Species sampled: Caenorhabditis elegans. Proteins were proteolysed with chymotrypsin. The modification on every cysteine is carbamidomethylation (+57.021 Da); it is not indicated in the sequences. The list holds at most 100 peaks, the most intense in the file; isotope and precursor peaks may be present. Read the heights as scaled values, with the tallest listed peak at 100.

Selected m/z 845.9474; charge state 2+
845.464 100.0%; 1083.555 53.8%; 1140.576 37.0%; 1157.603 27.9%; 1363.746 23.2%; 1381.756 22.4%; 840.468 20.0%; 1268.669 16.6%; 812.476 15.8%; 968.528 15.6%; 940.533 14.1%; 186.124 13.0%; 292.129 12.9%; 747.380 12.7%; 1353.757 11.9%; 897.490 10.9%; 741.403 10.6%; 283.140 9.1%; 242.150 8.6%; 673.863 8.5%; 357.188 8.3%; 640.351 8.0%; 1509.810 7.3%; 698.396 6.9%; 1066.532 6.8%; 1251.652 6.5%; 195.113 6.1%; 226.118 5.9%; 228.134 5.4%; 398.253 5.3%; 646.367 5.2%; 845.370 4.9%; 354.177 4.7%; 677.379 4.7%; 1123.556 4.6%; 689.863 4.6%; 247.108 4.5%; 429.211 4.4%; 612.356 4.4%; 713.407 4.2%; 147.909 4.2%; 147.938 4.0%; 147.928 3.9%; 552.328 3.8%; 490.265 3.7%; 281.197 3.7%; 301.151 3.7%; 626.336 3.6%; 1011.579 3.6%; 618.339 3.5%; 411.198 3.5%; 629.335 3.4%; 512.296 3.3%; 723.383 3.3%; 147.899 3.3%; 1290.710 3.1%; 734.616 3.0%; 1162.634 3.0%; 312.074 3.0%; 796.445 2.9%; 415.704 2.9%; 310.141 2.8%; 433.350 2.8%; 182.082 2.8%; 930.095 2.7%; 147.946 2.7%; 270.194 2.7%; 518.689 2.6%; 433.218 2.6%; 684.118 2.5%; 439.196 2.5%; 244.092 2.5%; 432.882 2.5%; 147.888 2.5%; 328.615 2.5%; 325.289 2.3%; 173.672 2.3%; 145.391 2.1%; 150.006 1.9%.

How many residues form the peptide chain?
Length: 15 residues.

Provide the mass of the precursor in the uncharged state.
Applying (m/z − 1.00728) × 2 yields 1689.880 Da.

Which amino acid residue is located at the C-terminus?
It is tyrosine (Y).

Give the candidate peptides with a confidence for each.
RLQNQTVGADGKLQY, probability 0.99

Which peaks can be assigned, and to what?
182.082 y1; 186.124 int GK; 228.134 int VGA; 242.150 int LQ; 244.092 int GAD; 270.194 b2; 292.129 y2-H2O; 301.151 int DGK; 310.141 y2; 398.253 b3; 512.296 b4; 612.356 a5; 640.351 b5; 713.407 a6; 723.383 b6-H2O; 741.403 b6; 812.476 a7; 840.468 b7; 897.490 b8; 940.533 a9; 968.528 b9; 1066.532 b10-NH3; 1083.555 b10; 1123.556 b11-NH3; 1140.576 b11; 1251.652 b12-NH3; 1268.669 b12; 1353.757 a13; 1363.746 b13-H2O; 1381.756 b13; 1509.810 b14